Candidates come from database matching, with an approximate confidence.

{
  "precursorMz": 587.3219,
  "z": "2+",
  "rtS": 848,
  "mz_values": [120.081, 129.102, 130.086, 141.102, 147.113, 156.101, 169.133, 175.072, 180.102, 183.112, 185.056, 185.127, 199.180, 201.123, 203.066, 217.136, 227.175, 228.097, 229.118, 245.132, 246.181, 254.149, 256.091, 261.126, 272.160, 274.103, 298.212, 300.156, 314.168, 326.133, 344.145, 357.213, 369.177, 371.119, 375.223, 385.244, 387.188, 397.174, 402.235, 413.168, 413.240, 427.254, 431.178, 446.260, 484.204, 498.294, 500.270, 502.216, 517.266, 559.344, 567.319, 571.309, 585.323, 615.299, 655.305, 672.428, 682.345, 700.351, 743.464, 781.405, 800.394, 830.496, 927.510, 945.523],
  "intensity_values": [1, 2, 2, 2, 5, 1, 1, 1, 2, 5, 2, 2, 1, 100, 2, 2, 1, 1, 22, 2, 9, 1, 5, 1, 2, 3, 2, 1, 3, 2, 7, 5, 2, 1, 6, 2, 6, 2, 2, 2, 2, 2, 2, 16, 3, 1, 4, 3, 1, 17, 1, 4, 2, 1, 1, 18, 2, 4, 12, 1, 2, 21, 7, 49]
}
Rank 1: DLDSALLAEVK
Confidence in the match: almost certain
PTMs: none; Chemical formula: C51H88N12O19; Precursor error: +0.3 ppm; Intensity explained: 88%; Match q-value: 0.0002; Neutral mass: 1172.629 Da; Order not fixed by the main ion series: D1-L2
Ions assigned:
- 201.123: a2
- 945.523: y9
- 229.118: b2
- 830.496: y8
- 672.428: y6
- 559.344: y5
- 446.260: y4
- 743.464: y7
- 246.181: y2
- 344.145: b3
- 927.510: y9-H2O
- 387.188: int(LDSA)
- 375.223: y3
- 357.213: y3-H2O
- 147.113: y1
- 256.091: int(DSA-H2O)
- 274.103: int(DSA)
- 314.168: int(LAE)
- 502.216: b5
- 484.204: b5-H2O
- 203.066: int(DS)
- 413.168: b4-H2O
- 272.160: int(SAL)
- 130.086: y1-NH3
- 185.127: int(AL)
- 431.178: b4
- 129.102: y1-H2O
- 427.254: int(LLAE)
- 413.240: int(LAEV)
- 298.212: int(ALL)
- 326.133: b3-H2O
- 385.244: int(SALL)
- 185.056: int(DS-H2O)
- 199.180: int(LL-CO)
- 175.072: int(DS-CO)
- 254.149: int(SAL-H2O)
- 227.175: int(LL)
- 781.405: b8-H2O
- 300.156: int(AEV)
- 615.299: b6

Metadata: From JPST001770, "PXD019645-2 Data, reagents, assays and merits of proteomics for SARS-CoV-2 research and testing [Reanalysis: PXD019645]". The protease here was trypsin. Spectra from Orbitrap Fusion Lumos.